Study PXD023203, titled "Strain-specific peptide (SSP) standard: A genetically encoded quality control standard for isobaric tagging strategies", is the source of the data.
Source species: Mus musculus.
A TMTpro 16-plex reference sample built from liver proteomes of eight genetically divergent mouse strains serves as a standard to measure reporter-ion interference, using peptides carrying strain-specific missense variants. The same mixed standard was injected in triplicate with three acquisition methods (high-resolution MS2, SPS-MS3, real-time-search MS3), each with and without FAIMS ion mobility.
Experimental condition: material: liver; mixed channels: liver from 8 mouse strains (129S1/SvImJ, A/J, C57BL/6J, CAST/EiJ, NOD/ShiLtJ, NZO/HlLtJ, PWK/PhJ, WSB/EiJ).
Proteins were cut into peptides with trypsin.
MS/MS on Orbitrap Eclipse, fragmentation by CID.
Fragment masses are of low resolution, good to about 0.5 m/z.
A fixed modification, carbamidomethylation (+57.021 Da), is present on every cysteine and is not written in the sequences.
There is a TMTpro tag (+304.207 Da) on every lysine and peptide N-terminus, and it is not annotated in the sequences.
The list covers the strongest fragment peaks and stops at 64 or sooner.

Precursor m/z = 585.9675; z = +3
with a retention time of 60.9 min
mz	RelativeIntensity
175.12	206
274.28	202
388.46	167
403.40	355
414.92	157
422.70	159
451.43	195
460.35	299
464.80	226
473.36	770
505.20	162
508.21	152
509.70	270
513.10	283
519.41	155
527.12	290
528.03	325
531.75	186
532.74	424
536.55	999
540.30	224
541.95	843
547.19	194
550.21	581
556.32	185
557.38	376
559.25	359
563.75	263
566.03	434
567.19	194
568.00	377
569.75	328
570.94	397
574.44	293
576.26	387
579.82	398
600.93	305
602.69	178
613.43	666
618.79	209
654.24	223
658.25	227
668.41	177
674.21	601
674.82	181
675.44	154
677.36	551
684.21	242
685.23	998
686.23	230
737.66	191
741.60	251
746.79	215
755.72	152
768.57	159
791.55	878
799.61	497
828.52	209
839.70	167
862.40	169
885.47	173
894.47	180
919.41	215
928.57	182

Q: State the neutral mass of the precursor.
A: Using (m/z − 1.00728) × 3, the mass is 1754.881 Da.

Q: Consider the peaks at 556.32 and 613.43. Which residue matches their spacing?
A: Gap 57.11: glycine (G), residue mass 57.02.

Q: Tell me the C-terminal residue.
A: Arginine, R.

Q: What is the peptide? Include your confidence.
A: PAPDWGSQGPFHR
Conf.: 99%

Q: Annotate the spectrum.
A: {"175.12": "y1+", "414.92": "y7++", "464.80": "b6++", "473.36": "b2+", "508.21": "b7++", "536.55": "y9++", "556.32": "y4+", "600.93": "b9++", "613.43": "y5+", "685.23": "b4+", "686.23": "b4+ 13C", "741.60": "y6+", "791.55": "b12++", "828.52": "y7+", "885.47": "y8+", "928.57": "b6+"}

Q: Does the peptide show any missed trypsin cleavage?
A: Zero missed sites.

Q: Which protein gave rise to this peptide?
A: HCLS1-associated protein X-1 (Hax1, O35387), residues 157 to 169.

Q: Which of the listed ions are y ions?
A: y1, y4, y5, y6, y7, y8 and y9.